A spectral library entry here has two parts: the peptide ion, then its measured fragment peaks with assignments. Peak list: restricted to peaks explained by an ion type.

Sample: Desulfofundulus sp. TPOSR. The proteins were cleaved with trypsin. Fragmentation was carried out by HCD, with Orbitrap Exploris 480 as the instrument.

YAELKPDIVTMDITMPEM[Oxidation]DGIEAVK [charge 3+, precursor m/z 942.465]
104.054 185 imm. M
129.103 452 y1-H2O
136.076 384 imm. Y
235.108 189 b2
348.124 181 internal-TMD
364.153 233 b3
477.235 146 b4
552.768 652 y10²⁺
565.813 256 b10²⁺
616.369 153 y6
618.282 115 y11²⁺
688.845 231 b12²⁺
878.419 117 y8
930.504 193 b8
1029.568 438 b9
1040.535 308 y10-CH4SO
1104.529 999 y10
1112.588 104 b10-H2O
1130.608 167 b10
1235.568 175 y11
1336.614 207 y12
1376.692 214 b12
P(correct): 98%

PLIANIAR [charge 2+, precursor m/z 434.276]
175.120 74 y1
183.150 530 a2
211.145 418 b2
246.157 25 y2
299.173 34 internal-IAN
324.230 50 b3
359.240 24 y3
456.262 19 y4-NH3
473.283 99 y4
544.322 501 y5
657.407 999 y6
770.491 442 y7
P(correct): 99%

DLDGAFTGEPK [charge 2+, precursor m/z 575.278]
102.055 96 imm. E
120.082 185 imm. F
129.103 434 y1-H2O
147.114 170 y1
201.124 999 a2
229.119 265 b2
244.096 123 internal-DGA
244.166 247 y2
531.283 146 y5
678.347 191 y6
806.401 309 y8
921.436 532 y9
P(correct): 99%

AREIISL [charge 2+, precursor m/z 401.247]
132.103 751 y1
201.125 86 y2-H2O
211.121 53 b2-NH3
219.135 795 y2
228.147 53 b2
335.700 48 b6²⁺
357.192 173 b3
392.243 50 parent-H2O²⁺
442.280 235 a4
470.275 842 b4
555.364 771 a5
583.360 999 b5
642.398 227 a6
652.382 284 b6-H2O
670.392 480 b6
P(correct): 90%